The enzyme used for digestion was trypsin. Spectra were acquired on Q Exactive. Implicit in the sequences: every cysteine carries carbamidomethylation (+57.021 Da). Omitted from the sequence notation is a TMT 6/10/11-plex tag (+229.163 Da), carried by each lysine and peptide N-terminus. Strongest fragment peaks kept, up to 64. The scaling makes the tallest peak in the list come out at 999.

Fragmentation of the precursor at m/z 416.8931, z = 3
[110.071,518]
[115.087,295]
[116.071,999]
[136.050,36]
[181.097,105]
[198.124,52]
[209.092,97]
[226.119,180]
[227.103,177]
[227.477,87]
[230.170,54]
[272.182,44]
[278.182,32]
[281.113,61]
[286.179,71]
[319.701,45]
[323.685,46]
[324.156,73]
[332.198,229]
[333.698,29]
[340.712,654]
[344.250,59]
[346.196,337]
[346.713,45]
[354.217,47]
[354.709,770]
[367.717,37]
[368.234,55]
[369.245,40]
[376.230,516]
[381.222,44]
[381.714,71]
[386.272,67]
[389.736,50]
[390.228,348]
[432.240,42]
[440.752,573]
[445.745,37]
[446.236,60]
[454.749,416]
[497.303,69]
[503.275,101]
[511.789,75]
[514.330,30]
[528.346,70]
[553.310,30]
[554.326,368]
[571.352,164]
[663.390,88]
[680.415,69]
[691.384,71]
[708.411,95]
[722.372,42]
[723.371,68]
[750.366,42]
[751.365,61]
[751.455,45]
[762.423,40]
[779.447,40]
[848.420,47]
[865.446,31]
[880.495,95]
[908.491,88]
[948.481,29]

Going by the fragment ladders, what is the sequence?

Since the precursor at m/z 416.8931 has charge 3+, its neutral mass is 1247.657 Da.

b ladder as read from the N-terminus, with a proton (1.007) as the base:
b1 386.272: +385.265 = R with the terminal +229.16
b2 514.330: +128.058 = Q
b3 571.352: +57.022 = G
b4 708.411: +137.059 = H
b5 779.447: +71.036 = A
b6 908.491: +129.044 = E
Taking water and the last b ion from MH+ leaves 322.16 = an unassigned stretch

From these steps alone: RQGHAE(322.16 Da).

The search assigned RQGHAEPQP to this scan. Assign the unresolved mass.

The gap of 322.16 is PQP, calculated 322.164.
Calculated mass 1247.657 Da; observed 1247.657 Da.

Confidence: 99%
Annotation: 116.071 -> y1 +P | 386.272 -> b1 +R | 514.330 -> b2 +Q | 571.352 -> b3 +G | 286.179 -> b3²⁺ | 708.411 -> b4 +H | 354.709 -> b4²⁺ | 779.447 -> b5 +A | 390.228 -> b5²⁺ | 908.491 -> b6 +E | 454.749 -> b6²⁺ | 503.275 -> b7²⁺ +P | 226.119 -> y2-H2O | 227.103 -> y2-NH3 | 324.156 -> y3-NH3 | 497.303 -> b2-NH3 | 554.326 -> b3-NH3 | 691.384 -> b4-NH3 | 346.196 -> b4-NH3²⁺ | 762.423 -> b5-NH3 | 381.222 -> b5-H2O²⁺ | 381.714 -> b5-NH3²⁺ | 445.745 -> b6-H2O²⁺ | 446.236 -> b6-NH3²⁺ | 680.415 -> a4 | 751.455 -> a5 | 880.495 -> a6 | 110.071 -> Imm-H | 230.170 -> tag ion